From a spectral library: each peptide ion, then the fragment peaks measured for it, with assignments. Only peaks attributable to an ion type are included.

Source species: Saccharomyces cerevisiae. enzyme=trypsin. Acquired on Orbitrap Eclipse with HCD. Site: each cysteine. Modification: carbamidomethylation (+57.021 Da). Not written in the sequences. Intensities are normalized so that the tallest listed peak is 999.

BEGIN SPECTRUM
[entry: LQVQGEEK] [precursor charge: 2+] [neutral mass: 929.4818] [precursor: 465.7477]
689.345	999 (y6)
242.149	411 (b2)
800.378	329 (y7-17)
462.218	260 (y4)
590.277	193 (y5)
817.404	170 (y7)
225.122	166 (b2-17)
573.253	164 (y5-17)
276.155	121 (y2)
400.201	96 (y7-18(2+))
228.133	68 (int. QV)
258.145	63 (y2-18)
387.185	40 (y3-18)
341.219	38 (b3)
414.196	36 (int. VQGE)
799.393	34 (y7-18)
186.086	31 (int. QG)
405.196	28 (y3)
444.169	24 (int. QGEE)
285.154	22 (int. VQG)
315.128	18 (int. QGE)
200.138	18 (int. QV-28)
214.154	18 (a2)
187.070	17 (int. GE)
158.091	14 (int. QG-28)
END SPECTRUM
Est. probability: 99%

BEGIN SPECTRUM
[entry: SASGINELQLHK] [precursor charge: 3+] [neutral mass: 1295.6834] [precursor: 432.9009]
881.480	999 (y7)
284.170	521 (y2)
638.396	510 (y5)
159.075	414 (b2)
767.438	340 (y6)
397.254	246 (y3)
525.312	238 (y4)
864.457	214 (y7-17)
266.160	207 (y2-18)
508.288	186 (y4-17)
441.244	167 (y7(2+))
244.091	163 (int. NE)
251.149	144 (int. LH)
507.301	128 (y4-18)
569.811	124 (y10(2+))
749.426	121 (y6-18)
258.144	97 (int. SGI)
497.785	96 (y8(2+))
228.133	76 (int. IN)
357.175	72 (int. INE)
226.081	68 (int. NE-18)
216.097	68 (int. ASG)
561.301	67 (y10-17(2+))
863.469	64 (y7-18)
285.118	49 (b4-18)
228.097	48 (b3-18)
240.134	48 (int. SGI-18)
303.129	42 (b4)
512.245	41 (b6-18)
375.221	40 (y6-18(2+))
END SPECTRUM
Est. probability: 99%

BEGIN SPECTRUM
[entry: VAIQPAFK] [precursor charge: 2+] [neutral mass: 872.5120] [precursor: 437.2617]
462.270	999 (y4)
703.411	388 (y6)
774.449	323 (y7)
573.302	286 (y5-17)
171.112	200 (b2)
294.181	172 (y2)
590.328	111 (y5)
365.221	60 (y3)
444.224	42 (int. QPAF)
END SPECTRUM
Est. probability: 99%